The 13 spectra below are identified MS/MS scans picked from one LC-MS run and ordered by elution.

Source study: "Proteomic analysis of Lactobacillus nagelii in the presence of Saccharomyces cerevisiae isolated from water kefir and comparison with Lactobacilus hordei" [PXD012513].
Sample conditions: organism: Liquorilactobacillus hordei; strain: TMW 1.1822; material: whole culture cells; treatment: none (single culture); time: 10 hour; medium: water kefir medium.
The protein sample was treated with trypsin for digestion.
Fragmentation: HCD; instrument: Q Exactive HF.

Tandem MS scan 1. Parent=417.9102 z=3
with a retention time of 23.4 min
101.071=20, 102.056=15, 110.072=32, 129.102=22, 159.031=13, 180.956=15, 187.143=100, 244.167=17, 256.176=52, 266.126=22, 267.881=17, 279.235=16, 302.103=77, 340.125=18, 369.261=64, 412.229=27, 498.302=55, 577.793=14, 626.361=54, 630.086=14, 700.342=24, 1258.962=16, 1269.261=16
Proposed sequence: RVIEQTIHQK (confidence 99%)
Calculated monoisotopic mass: 1250.7095 Da; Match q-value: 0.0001; Source protein: Acetyl-coenzyme A carboxylase carboxyl transferase subunit beta (accD, A0A3Q8CSJ2)
Explained peaks: 412.229 = y_3, 256.176 = b_2, 369.261 = b_3, 498.302 = b_4, 626.361 = b_5, 129.102 = y_1-H2O, 101.071 = imm. Q, 102.056 = imm. E, 110.072 = imm. H

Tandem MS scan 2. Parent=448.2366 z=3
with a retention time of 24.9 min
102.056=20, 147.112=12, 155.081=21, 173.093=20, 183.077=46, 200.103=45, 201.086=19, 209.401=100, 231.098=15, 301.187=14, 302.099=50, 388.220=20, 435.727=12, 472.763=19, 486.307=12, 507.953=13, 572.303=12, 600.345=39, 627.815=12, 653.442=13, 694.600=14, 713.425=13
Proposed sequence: AQAETEINGKGPK (confidence 99%)
Calculated monoisotopic mass: 1341.6888 Da; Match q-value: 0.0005; Source protein: Tagatose-6-phosphate kinase (BSQ49_00325, A0A3Q8CAS1)
Explained peaks: 147.112 = y_1, 301.187 = y_3, 486.307 = y_5, 600.345 = y_6, 713.425 = y_7, 572.303 = y_11^2, 200.103 = b_2, 627.815 = y_12-NH3^2, 183.077 = b_2-NH3, 102.056 = imm. E

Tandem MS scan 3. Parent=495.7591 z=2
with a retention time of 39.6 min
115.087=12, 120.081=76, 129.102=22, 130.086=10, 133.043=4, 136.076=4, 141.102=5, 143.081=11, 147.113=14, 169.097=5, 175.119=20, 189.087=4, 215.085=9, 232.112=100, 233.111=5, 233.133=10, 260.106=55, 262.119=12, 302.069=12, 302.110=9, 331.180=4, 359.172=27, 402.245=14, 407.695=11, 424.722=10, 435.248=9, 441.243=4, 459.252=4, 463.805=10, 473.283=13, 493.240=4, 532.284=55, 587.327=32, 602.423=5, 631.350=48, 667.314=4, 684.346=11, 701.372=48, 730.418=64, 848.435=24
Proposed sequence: AAFNNANIR (confidence 99%)
Calculated monoisotopic mass: 989.5043 Da; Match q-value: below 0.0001; Source protein: Solute-binding protein family 5 domain-containing protein (BSQ49_09670, A0A3S6QQU6)
Explained peaks: 175.119 = y_1, 402.245 = y_3, 473.283 = y_4, 587.327 = y_5, 701.372 = y_6, 848.435 = y_7, 424.722 = y_7^2, 143.081 = b_2, 684.346 = y_6-NH3, 115.087 = a_2, 120.081 = imm. F

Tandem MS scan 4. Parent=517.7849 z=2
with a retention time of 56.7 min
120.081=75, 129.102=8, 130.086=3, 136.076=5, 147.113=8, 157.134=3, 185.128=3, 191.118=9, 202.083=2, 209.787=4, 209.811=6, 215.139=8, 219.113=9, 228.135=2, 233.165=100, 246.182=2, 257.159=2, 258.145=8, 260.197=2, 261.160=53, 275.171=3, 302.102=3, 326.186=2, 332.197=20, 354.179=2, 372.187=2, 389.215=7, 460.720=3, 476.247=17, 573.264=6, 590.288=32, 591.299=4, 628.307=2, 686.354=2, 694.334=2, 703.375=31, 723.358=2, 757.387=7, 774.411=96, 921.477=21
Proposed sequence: LFALNSNQK (confidence 99%)
Calculated monoisotopic mass: 1033.5556 Da; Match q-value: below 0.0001; Source protein: Ribose-phosphate pyrophosphokinase (prs, A0A3Q8C8F5)
Explained peaks: 147.113 = y_1, 275.171 = y_2, 389.215 = y_3, 476.247 = y_4, 590.288 = y_5, 703.375 = y_6, 774.411 = y_7, 921.477 = y_8, 261.160 = b_2, 332.197 = b_3, 129.102 = y_1-H2O, 130.086 = y_1-NH3, 257.159 = y_2-H2O, 258.145 = y_2-NH3, 372.187 = y_3-NH3, 573.264 = y_5-NH3, 686.354 = y_6-NH3, 757.387 = y_7-NH3, 233.165 = a_2, 157.134 = int. AL-CO, 185.128 = int. AL, 191.118 = int. FA-CO, 202.083 = int. NS, 219.113 = int. FA, 228.135 = int. LN, 120.081 = imm. F

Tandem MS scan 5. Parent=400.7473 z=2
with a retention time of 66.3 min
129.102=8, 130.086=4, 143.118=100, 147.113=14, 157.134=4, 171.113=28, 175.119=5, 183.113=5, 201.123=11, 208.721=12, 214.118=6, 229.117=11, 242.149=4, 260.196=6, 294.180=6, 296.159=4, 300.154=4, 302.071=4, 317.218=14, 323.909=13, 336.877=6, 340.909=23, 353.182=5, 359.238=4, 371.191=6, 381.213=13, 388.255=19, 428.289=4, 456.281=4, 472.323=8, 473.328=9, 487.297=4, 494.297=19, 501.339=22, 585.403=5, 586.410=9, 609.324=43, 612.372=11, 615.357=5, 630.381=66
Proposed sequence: GLELAGIK (confidence 99%)
Calculated monoisotopic mass: 799.4804 Da; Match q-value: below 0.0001; Source protein: UDP-N-acetylmuramate--L-alanine ligase (murC, A0A3S6QPZ9)
Explained peaks: 147.113 = y_1, 260.196 = y_2, 317.218 = y_3, 388.255 = y_4, 501.339 = y_5, 630.381 = y_6, 171.113 = b_2, 300.154 = b_3, 129.102 = y_1-H2O, 130.086 = y_1-NH3, 612.372 = y_6-H2O, 143.118 = a_2, 242.149 = int. LAG, 371.191 = int. ELAG

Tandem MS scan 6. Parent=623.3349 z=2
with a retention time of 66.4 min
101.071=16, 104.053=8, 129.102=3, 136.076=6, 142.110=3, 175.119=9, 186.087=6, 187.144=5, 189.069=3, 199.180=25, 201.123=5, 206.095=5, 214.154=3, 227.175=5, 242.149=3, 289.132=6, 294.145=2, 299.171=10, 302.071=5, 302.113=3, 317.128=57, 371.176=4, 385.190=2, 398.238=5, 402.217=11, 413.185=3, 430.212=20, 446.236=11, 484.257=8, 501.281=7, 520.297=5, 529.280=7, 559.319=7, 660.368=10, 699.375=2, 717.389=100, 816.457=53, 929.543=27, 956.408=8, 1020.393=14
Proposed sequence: MGQLVGTIAAER (confidence 99%)
Calculated monoisotopic mass: 1244.6547 Da; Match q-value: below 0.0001
Explained peaks: 175.119 = y_1, 446.236 = y_4, 559.319 = y_5, 660.368 = y_6, 717.389 = y_7, 816.457 = y_8, 929.543 = y_9, 189.069 = b_2, 317.128 = b_3, 430.212 = b_4, 529.280 = b_5, 699.375 = y_7-H2O, 520.297 = y_10-H2O^2, 413.185 = b_4-NH3, 289.132 = a_3, 402.217 = a_4, 501.281 = a_5, 186.087 = int. GQ, 214.154 = int. QL-CO, 242.149 = int. QL, 299.171 = int. GQL, 398.238 = int. GQLV, 101.071 = imm. Q, 104.053 = imm. M

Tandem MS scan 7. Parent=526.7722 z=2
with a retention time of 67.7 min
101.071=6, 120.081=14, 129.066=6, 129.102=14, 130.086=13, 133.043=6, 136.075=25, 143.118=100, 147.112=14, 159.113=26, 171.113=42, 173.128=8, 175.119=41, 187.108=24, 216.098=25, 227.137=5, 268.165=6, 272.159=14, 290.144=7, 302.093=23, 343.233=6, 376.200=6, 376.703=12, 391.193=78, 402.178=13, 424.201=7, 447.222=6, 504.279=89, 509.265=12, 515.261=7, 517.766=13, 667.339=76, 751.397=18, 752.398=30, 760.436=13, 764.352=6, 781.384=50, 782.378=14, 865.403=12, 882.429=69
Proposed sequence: GLTNYLTDR (confidence 99%)
Calculated monoisotopic mass: 1051.5298 Da; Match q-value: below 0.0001; Source protein: non-specific protein-tyrosine kinase (BSQ49_04380, A0A3S6QNL6)
Explained peaks: 175.119 = y_1, 290.144 = y_2, 391.193 = y_3, 504.279 = y_4, 667.339 = y_5, 781.384 = y_6, 882.429 = y_7, 171.113 = b_2, 272.159 = b_3, 764.352 = y_6-NH3, 865.403 = y_7-NH3, 143.118 = a_2, 517.766 = parent-H2O^2, 216.098 = int. TN, 136.075 = imm. Y

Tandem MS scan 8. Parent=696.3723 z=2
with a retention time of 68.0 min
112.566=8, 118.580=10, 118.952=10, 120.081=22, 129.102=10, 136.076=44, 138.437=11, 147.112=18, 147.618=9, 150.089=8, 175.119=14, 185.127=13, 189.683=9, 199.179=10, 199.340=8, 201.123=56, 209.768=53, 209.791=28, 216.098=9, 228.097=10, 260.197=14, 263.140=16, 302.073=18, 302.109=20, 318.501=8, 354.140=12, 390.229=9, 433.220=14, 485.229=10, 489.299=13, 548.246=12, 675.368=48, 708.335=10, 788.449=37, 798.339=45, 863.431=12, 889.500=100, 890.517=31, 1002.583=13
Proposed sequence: ASSGSITLADVATAK (confidence 99%)
Calculated monoisotopic mass: 1390.7304 Da; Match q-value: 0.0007; Source protein: Phage capsid protein (BSQ49_05080, A0A3S6QTJ0)
Explained peaks: 147.112 = y_1, 390.229 = y_4, 489.299 = y_5, 675.368 = y_7, 788.449 = y_8, 889.500 = y_9, 1002.583 = y_10, 129.102 = y_1-H2O, 201.123 = y_2-NH3, 228.097 = b_3-H2O, 485.229 = b_6-H2O

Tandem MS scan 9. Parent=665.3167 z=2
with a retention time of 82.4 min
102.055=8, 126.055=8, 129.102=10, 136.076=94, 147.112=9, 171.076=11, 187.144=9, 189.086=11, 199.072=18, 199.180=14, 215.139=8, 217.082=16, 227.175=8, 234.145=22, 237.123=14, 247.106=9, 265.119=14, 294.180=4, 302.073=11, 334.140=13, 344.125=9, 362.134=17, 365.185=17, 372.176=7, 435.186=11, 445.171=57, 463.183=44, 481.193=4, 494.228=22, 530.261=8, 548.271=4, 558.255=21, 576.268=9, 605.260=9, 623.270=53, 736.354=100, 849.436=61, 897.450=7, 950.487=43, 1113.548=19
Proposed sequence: ESYTLLEEMSK (confidence 99%)
Calculated monoisotopic mass: 1328.6170 Da; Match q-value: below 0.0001; Source protein: ATP-dependent DNA helicase (BSQ49_01095, A0A3S6QM28)
Explained peaks: 147.112 = y_1, 234.145 = y_2, 365.185 = y_3, 494.228 = y_4, 623.270 = y_5, 736.354 = y_6, 849.436 = y_7, 950.487 = y_8, 1113.548 = y_9, 217.082 = b_2, 481.193 = b_4, 129.102 = y_1-H2O, 605.260 = y_5-H2O, 548.271 = y_9-H2O^2, 199.072 = b_2-H2O, 362.134 = b_3-H2O, 463.183 = b_4-H2O, 576.268 = b_5-H2O, 102.055 = a_1, 189.086 = a_2, 187.144 = int. TL-CO, 199.180 = int. LL-CO, 215.139 = int. TL, 227.175 = int. LL, 237.123 = int. YT-CO, 247.106 = int. YT-H2O, 265.119 = int. YT, 372.176 = int. LEE, 136.076 = imm. Y

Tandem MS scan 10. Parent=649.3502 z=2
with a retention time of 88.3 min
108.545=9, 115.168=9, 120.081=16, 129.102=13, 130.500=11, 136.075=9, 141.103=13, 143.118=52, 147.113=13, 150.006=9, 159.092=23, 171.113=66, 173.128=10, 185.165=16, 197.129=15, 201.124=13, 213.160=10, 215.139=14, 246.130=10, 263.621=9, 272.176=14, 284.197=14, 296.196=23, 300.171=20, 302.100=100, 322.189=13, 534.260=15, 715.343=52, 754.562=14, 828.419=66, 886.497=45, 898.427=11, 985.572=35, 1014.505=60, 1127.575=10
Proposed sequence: AVIWLYQYNK (confidence 99%)
Calculated monoisotopic mass: 1296.6867 Da; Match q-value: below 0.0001; Source protein: Regulatory protein YycH-like domain-containing protein (BSQ49_00170, A0A3S6QLX2)
Explained peaks: 147.113 = y_1, 715.343 = y_5, 828.419 = y_6, 1014.505 = y_7, 1127.575 = y_8, 171.113 = b_2, 284.197 = b_3, 129.102 = y_1-H2O, 143.118 = a_2, 185.165 = int. VI-CO, 213.160 = int. VI, 272.176 = int. IW-CO, 300.171 = int. IW, 136.075 = imm. Y, 159.092 = imm. W

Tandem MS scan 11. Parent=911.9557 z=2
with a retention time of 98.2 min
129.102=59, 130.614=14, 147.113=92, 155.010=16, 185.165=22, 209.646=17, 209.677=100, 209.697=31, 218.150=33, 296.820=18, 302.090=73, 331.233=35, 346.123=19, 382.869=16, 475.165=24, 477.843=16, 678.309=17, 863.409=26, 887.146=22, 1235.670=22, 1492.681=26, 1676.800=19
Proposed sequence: DTEELDYDRILELAK (confidence 90%)
Calculated monoisotopic mass: 1821.8996 Da; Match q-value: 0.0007; Source protein: Serine hydroxymethyltransferase (glyA, A0A3Q8CTA1)
Explained peaks: 147.113 = y_1, 218.150 = y_2, 331.233 = y_3, 1235.670 = y_10, 346.123 = b_3, 475.165 = b_4, 1492.681 = b_12, 1676.800 = b_14, 129.102 = y_1-H2O

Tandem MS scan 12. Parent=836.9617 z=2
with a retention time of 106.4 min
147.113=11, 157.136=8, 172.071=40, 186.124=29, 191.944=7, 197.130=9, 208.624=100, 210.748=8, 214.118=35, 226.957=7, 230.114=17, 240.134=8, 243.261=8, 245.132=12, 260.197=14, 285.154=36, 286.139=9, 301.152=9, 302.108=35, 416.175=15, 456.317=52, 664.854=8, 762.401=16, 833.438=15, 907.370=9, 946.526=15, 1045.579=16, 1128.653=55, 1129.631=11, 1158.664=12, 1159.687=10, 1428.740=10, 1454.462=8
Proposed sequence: NVSDVLVLATATVENK (confidence 99%)
Calculated monoisotopic mass: 1671.9043 Da; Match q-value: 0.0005; Source protein: Alanine--tRNA ligase (alaS, A0A3Q8CX99)
Explained peaks: 147.113 = y_1, 762.401 = y_7, 833.438 = y_8, 946.526 = y_9, 1045.579 = y_10, 1158.664 = y_11, 214.118 = b_2, 301.152 = b_3, 416.175 = b_4, 186.124 = a_2

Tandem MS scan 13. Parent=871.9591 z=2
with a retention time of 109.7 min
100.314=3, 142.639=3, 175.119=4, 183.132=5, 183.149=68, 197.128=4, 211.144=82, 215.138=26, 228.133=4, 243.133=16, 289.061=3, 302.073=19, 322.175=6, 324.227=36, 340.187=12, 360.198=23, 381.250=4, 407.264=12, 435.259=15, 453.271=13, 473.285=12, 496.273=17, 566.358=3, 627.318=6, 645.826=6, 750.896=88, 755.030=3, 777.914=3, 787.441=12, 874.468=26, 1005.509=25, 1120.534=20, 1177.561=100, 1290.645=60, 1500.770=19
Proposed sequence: EIPIIGDMSSNILGQR (confidence 99%)
Calculated monoisotopic mass: 1741.9033 Da; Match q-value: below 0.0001; Source protein: Phosphoserine aminotransferase (serC, A0A3Q8CZB0)
Explained peaks: 175.119 = y_1, 360.198 = y_3, 473.285 = y_4, 787.441 = y_7, 874.468 = y_8, 1005.509 = y_9, 1120.534 = y_10, 1177.561 = y_11, 1290.645 = y_12, 645.826 = y_12^2, 1500.770 = y_14, 750.896 = y_14^2, 243.133 = b_2, 340.187 = b_3, 453.271 = b_4, 566.358 = b_5, 322.175 = b_3-H2O, 435.259 = b_4-H2O, 215.138 = a_2, 183.149 = int. IP-CO, 211.144 = int. IP, 228.133 = int. NI, 324.227 = int. IPI, 381.250 = int. PIIG, 496.273 = int. PIIGD, 627.318 = int. PIIGDM